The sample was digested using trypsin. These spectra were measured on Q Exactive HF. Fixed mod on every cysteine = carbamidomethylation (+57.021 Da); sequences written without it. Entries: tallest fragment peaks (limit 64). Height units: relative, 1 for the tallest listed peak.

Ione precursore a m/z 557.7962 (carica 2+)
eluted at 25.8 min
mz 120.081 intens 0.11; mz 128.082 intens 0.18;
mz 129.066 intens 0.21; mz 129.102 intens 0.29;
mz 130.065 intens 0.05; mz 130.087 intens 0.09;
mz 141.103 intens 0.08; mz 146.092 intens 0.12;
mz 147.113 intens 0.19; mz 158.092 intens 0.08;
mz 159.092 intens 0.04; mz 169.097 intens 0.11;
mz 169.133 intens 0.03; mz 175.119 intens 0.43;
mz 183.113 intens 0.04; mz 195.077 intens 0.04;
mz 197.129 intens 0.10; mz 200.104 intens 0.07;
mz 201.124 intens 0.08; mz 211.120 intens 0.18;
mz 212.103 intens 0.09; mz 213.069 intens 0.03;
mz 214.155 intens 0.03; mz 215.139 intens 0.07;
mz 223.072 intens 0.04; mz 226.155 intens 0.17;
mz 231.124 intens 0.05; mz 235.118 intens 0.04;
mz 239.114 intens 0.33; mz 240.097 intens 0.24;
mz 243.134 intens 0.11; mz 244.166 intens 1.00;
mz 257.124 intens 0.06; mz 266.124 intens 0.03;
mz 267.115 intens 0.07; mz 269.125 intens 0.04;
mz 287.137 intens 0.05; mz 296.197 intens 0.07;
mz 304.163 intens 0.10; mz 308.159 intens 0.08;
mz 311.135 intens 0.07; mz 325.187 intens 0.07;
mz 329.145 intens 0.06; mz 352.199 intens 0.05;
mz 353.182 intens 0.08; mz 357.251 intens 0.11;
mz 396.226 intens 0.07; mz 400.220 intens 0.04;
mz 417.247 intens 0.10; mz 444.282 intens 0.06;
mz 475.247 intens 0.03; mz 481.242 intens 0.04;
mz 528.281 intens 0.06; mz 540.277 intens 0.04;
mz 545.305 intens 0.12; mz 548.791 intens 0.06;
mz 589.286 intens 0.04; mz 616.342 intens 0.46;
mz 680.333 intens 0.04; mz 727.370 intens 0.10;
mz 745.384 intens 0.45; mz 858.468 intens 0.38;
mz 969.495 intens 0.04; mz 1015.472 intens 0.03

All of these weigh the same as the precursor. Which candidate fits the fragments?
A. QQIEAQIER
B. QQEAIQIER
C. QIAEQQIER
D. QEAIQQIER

Choose A, QQIEAQIER. Totals of matched b and y ions: 8 for A, 6 for B, 4 for C and 5 for D.

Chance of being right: 0.99
Annotation: y1-NH3 = 158.092 | y1 = 175.119 | int. AQ = 200.104 | int. IE-CO = 215.139 | b2-H2O = 239.114 | b2-NH3 = 240.097 | int. IE = 243.134 | b2 = 257.124 | y2-NH3 = 287.137 | y2 = 304.163 | int. EAQ-H2O = 311.135 | int. EAQ = 329.145 | b3-H2O = 352.199 | b3-NH3 = 353.182 | y3-NH3 = 400.220 | y3 = 417.247 | b4-H2O = 481.242 | y4-NH3 = 528.281 | y4 = 545.305 | precursor-H2O^2+ = 548.791 | y5 = 616.342 | b6-H2O = 680.333 | y6-H2O = 727.370 | y6 = 745.384 | y7 = 858.468 | y8-NH3 = 969.495